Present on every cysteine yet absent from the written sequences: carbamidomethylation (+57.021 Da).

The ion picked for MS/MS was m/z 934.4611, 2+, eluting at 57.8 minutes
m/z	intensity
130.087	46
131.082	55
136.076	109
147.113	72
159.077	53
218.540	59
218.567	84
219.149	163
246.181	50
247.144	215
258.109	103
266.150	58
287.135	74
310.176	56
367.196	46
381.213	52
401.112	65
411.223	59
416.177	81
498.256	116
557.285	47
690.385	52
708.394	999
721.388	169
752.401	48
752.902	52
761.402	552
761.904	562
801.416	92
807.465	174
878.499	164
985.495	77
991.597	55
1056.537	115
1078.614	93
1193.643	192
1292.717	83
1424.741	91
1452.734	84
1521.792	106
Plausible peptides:
1. SAQECVDSLAVPLSTYK (99%)
PTMs: only the fixed ones; Calculated monoisotopic mass: 1866.9033 Da; Share of listed intensity explained: 49%; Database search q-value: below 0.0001; Taxon: Drosophila melanogaster; Measured neutral mass: 1866.908 Da; Residues whose order the peaks leave open: S1-A2, S8-L9, P12-L13
Marked peaks:
y6+: 708.394
y11+: 1193.643
y7+: 807.465
y8+: 878.499
y4+: 498.256
immonium Y: 136.076
int. QE: 258.109
y10+: 1078.614
y13+: 1452.734
y12+: 1292.717
b4+: 416.177
b3+: 287.135
y1+: 147.113
y3+: 411.223
y2+: 310.176
a2+: 131.082
b2+: 159.077
y6-H2O+: 690.385
y1-NH3+: 130.087
Probable co-eluting peptide: VFVPPATVATYPNTYVK, 2+, precursor 934.01. Ions: y2+ 246.181, b2+ 247.144, y6+ 721.388, y8+ 985.495, y9+ 1056.537, y13+ 1424.741, y14+ 1521.792

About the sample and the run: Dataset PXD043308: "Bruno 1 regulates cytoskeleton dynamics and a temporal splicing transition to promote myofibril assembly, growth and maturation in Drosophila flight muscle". In terms of species, the sample is from Drosophila melanogaster. Recorded for this sample: material: flight muscle. Proteins were proteolysed with trypsin. MS/MS on Q Exactive HF, fragmentation by HCD.